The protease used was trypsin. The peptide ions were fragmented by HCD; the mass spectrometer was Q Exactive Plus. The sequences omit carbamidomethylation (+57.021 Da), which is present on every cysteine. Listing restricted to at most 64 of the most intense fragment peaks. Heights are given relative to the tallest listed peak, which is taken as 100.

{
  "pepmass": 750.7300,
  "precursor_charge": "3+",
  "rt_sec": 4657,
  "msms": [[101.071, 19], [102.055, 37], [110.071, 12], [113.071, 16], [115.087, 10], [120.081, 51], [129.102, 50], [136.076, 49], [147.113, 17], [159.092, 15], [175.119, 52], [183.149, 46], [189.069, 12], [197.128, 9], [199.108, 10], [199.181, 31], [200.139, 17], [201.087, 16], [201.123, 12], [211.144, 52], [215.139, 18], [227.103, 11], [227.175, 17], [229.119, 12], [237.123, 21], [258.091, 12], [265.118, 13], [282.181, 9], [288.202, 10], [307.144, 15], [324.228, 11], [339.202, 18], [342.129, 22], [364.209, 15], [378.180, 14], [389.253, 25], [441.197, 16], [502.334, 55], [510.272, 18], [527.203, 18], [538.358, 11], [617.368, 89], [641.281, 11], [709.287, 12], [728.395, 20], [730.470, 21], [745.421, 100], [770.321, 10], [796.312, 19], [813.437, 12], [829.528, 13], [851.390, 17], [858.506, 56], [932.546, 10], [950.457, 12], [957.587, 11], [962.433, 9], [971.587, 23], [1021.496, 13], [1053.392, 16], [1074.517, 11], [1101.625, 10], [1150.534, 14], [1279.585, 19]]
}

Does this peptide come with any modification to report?
None to report.

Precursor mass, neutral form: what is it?
2249.168 Da. Working: subtract the proton mass 1.00728 from the m/z, then multiply by 3.

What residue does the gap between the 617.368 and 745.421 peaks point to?
The spacing of 128.053 matches glutamine (Q), whose residue mass is 128.059.

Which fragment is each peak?
175.119 y1; 288.202 y2; 389.253 y3; 502.334 y4; 617.368 y5; 745.421 y6; 858.506 y7; 971.587 y8; 200.139 b2; 510.272 b4; 851.390 b7; 950.457 b8; 1021.496 b9; 1150.534 b10; 1279.585 b11; 728.395 y6-NH3; 364.209 y6-H2O 2+; 813.437 y14-H2O 2+; 197.128 int IT-H2O; 199.108 int PE-CO; 199.181 int LI-CO; 201.087 int AE; 201.123 int DI-CO; 215.139 int IT; 227.103 int PE; 227.175 int LI; 229.119 int DI; 342.129 int PED; 441.197 int PEDV; 641.281 int PEDVAE; 101.071 immonium Q; 102.055 immonium E; 120.081 immonium F; 136.076 immonium Y

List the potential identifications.
AKFYPEDVAEELIQDITLR [firm]